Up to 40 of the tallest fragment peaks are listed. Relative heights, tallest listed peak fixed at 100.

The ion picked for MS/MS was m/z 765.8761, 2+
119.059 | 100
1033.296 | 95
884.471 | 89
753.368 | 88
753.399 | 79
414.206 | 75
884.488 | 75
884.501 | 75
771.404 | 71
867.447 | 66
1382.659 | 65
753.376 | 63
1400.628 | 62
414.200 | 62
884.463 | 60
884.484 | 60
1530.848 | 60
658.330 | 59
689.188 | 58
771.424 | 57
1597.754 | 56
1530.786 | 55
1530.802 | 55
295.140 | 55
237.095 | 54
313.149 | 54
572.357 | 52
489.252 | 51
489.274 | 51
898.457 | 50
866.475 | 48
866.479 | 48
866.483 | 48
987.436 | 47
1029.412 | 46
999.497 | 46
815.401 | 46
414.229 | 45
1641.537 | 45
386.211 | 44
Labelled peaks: 313.149 -> b3 +TPN, 414.200 -> b4 +T, 658.330 -> b6 +PF, 771.404 -> b7 +L, 884.488 -> b8 +I, 999.497 -> b9 +D, 295.140 -> b3-18, 753.399 -> b7-18, 866.479 -> b8-18, 867.447 -> b8-17, 489.274 -> FLID internal
Putative peptide: TPNTPFLIDNDGNI
Assignment confidence: probable, 90%
Modified residues: none
Elemental formula: C67H103N17O24
Share of listed intensity explained: 28%
Cleavages seen: 6 of 13
From protein: Calsyntenin-3 (CLSTN3, Q9BQT9)
Organism: Homo sapiens
Residues whose order the peaks leave open: T1-N3, P5-F6, N10-I14

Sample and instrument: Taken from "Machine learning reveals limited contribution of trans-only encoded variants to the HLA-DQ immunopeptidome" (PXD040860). Source species: Homo sapiens. Recorded for this sample: run type: fraction series; strain: IHW09084; material: HLA-homozygous B lymphoblastoid cells; medium: RPMI with 15% fetal bovine serum and sodium pyruvate; extract: HLA-DQ-bound peptides (SPVL3 antibody affinity eluate); fraction: RP-HPLC fraction 23. The peptides went into the measurement without being digested by a protease. Acquisition was done on TripleTOF 5600.